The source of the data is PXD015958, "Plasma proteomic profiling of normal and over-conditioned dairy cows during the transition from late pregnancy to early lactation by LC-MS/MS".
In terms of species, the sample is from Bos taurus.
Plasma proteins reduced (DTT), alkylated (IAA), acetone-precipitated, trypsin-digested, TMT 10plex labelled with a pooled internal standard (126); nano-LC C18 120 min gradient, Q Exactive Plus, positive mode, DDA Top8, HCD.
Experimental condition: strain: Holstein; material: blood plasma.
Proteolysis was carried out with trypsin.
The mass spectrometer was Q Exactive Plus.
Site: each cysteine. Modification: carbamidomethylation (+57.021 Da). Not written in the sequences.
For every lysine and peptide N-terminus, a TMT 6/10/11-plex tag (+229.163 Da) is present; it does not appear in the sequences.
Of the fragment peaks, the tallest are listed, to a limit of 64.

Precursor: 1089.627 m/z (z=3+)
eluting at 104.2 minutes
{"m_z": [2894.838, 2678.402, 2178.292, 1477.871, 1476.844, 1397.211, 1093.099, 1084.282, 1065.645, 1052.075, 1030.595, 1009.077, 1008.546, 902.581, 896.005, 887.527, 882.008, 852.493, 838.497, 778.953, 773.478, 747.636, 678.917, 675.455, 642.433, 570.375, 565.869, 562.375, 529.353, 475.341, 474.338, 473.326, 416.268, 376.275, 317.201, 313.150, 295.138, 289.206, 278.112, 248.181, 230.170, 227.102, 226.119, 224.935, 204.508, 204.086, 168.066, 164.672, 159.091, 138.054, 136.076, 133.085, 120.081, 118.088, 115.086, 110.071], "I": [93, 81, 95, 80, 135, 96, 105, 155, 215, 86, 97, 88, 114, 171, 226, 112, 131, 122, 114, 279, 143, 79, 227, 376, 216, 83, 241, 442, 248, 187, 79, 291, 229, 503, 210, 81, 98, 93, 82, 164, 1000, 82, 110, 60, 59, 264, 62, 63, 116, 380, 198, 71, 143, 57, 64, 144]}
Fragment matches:
- 120.081: Imm-F
- 136.076: Imm-Y
- 226.119: internal PQ
- 227.102: internal PE
- 230.170: cleaved tag
- 278.112: internal YN
- 289.206: a1
- 295.138: internal SPQ-H2O
- 313.150: internal SPQ
- 317.201: b1
- 376.275: y1
- 416.268: b2
- 475.341: y2
- 529.353: b3
- 562.375: y3
- 565.869: b6²⁺
- 642.433: b4
- 675.455: y4
- 678.917: b8²⁺
- 773.478: b5
- 778.953: b10²⁺
- 852.493: b11²⁺
- 896.005: b12²⁺
- 902.581: y6
- 1052.075: b15²⁺
- 1065.645: y7
- 1093.099: b16-NH3²⁺
- 1476.844: y11
Putative IDs:
1. SVLLMKPEAEFSPQSVYNLLSVK 0.99
Modifications: only the fixed ones; Elemental formula: C142[13C]12H251N30[15N]3O41S; Matched intensity: 66%; Cleavages seen: 17 of 22; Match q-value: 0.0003; Organism: Bos taurus; Order not fixed by the main ion series: P7-E8, A9-E10, P13-S15, N18-L19